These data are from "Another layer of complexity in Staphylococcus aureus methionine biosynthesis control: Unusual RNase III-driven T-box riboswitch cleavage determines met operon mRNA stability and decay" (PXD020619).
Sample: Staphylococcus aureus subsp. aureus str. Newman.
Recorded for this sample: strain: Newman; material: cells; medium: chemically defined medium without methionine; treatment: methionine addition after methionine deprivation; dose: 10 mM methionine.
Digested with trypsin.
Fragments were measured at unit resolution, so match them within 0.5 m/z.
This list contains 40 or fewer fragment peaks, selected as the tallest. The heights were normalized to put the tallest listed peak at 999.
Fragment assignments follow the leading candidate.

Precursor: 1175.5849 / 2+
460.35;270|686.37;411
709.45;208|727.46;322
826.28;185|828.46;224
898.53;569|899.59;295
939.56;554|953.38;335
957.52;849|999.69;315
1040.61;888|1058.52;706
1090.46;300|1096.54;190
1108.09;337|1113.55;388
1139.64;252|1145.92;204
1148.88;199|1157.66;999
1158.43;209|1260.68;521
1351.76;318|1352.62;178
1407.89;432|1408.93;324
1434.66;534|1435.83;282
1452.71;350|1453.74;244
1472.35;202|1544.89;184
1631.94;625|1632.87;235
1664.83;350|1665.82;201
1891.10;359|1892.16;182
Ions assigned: y4 = 460.35, y6 +LI = 686.37, y8 +PD = 898.53, y9 +T = 999.69, y11 +NF = 1260.68, y12 +F = 1407.89, y13 +H = 1544.89, y14 +S = 1631.94, y17^2+ +SSV = 953.38, y19^2+ +TW = 1096.54, b10 = 1090.46, b12 +NF = 1351.76, b13 +T = 1452.71, b15 +PD = 1664.83, b17 +LI = 1891.10, b13-H2O = 1434.66, y8 iso1 = 899.59, b12 iso1 = 1352.62, y12 iso1 = 1408.93, b13-H2O iso1 = 1435.83, b13 iso1 = 1453.74, y14 iso1 = 1632.87, b15 iso1 = 1665.82, b17 iso1 = 1892.16
Hits:
- TGTWSSVSHFNFTPDLITFGK[Label:13C(6)15N(2)] (confident)
Elemental formula: C103[13C]6H156N24[15N]2O32
Mass error: +1.3 ppm
Matched intensity: 54%
Cleavages seen: 10 of 20
Observed mass: 2349.155 Da
Order not fixed by the main ion series: T1-G2, T3-W4, S5-V7, N11-F12, P14-D15, T18-K21